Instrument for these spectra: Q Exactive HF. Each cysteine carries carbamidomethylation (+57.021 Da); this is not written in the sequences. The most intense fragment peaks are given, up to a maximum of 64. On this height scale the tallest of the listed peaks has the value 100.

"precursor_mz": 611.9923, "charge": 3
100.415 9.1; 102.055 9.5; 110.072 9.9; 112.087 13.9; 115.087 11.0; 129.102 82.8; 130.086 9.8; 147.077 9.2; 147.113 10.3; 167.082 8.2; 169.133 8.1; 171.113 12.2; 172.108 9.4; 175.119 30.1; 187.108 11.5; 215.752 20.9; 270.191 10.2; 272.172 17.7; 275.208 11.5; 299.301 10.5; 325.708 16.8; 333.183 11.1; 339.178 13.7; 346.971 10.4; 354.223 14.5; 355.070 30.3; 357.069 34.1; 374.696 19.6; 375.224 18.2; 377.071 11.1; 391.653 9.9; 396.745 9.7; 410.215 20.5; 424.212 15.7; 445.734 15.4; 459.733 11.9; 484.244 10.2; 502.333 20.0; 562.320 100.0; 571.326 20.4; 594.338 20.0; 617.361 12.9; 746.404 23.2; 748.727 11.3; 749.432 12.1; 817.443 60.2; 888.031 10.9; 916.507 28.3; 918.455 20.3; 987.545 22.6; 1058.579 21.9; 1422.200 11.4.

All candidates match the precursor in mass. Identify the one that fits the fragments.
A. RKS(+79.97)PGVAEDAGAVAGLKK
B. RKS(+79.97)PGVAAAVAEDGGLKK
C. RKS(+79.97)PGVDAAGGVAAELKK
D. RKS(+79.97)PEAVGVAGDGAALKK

Candidate B: RKS(+79.97)PGVAAAVAEDGGLKK. Matched b and y ions: 3 for A, 12 for B, 2 for C and 2 for D.

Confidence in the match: firm
Assignments: 129.102 [y_1-H2O+]; 817.443 [y_8+]; 916.507 [y_9+]; 746.404 [y_7+]; 987.545 [y_10+]; 1058.579 [y_11+]; 918.455 [b_9+]; 502.333 [y_5+]; 375.224 [b_8-H3PO4++]; 424.212 [b_8++]; 354.223 [b_3-H3PO4+]; 112.087 [imm(R-NH3)]; 617.361 [y_6+]; 749.432 [b_8-H3PO4+]; 459.733 [b_9++]; 275.208 [y_2+]; 147.113 [y_1+]; 130.086 [y_1-NH3+]; 102.055 [imm(E)]